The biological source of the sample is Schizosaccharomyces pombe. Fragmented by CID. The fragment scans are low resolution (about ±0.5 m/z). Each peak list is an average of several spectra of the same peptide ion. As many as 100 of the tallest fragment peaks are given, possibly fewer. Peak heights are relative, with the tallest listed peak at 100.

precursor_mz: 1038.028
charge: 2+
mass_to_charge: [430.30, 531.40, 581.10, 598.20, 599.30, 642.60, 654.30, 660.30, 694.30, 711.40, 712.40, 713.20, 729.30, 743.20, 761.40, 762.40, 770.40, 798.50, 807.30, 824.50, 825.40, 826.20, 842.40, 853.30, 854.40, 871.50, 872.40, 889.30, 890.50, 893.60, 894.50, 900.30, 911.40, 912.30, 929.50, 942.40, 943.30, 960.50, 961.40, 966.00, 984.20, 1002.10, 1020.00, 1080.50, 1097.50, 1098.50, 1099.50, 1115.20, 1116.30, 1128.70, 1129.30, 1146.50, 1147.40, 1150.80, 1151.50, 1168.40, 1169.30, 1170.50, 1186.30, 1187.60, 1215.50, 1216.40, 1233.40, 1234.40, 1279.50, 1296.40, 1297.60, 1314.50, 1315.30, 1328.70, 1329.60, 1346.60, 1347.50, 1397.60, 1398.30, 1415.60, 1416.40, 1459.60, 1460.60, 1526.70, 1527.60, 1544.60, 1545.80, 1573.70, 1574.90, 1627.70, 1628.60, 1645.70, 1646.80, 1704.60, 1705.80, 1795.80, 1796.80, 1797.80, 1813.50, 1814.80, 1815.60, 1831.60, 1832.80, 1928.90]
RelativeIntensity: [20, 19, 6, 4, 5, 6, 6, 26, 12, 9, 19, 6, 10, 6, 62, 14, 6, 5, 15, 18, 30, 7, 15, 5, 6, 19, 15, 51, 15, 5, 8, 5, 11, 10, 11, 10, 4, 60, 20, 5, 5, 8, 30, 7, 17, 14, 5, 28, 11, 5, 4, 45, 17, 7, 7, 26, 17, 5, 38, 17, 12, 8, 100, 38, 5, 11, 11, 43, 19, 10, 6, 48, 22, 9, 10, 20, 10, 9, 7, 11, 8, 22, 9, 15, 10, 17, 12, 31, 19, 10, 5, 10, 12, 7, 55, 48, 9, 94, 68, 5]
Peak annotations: 430.30 y3 | 531.40 y4 | 598.20 b6-H2O | 599.30 b6-NH3 | 660.30 y5 | 711.40 b7-H2O | 712.40 b7-NH3 | 729.30 b7 | 743.20 y6-H2O | 761.40 y6 | 762.40 y6 M+1 | 824.50 b8-H2O | 825.40 b8-NH3 | 842.40 b8 | 889.30 y7 | 900.30 y16-H2O++ | 911.40 b9-H2O | 929.50 b9 | 942.40 y8-H2O | 960.50 y8 | 961.40 y8 M+1 | 966.00 y17++ | 1097.50 b11-H2O | 1098.50 b11-H2O M+1 | 1129.30 y10-NH3 | 1146.50 y10 | 1147.40 y10 M+1 | 1168.40 b12-H2O | 1169.30 b12-H2O M+1 | 1186.30 b12 | 1215.50 y11-H2O | 1216.40 y11-H2O M+1 | 1233.40 y11 | 1234.40 y11 M+1 | 1296.40 b13-H2O | 1297.60 b13-NH3 | 1314.50 b13 | 1315.30 b13 M+1 | 1346.60 y12 | 1347.50 y12 M+1 | 1397.60 b14-H2O | 1415.60 b14 | 1416.40 b14 M+1 | 1459.60 y13 | 1460.60 y13 M+1 | 1526.70 b15-H2O | 1544.60 b15 | 1573.70 y14 | 1627.70 b16-H2O | 1628.60 b16-H2O M+1 | 1645.70 b16 | 1646.80 b16 M+1 | 1704.60 y15 | 1814.80 b17-NH3 | 1831.60 b17 | 1928.90 b18
ID: GSIIMNLLSDAAQTETWPK
Match confidence: confident
Other candidates: n/a
PTMs: none | Formula: C91H147N23O30S | Calculated monoisotopic mass: 2074.0405 Da | Taxon: Schizosaccharomyces pombe | Order taken from the database: G1-S2, D10-A11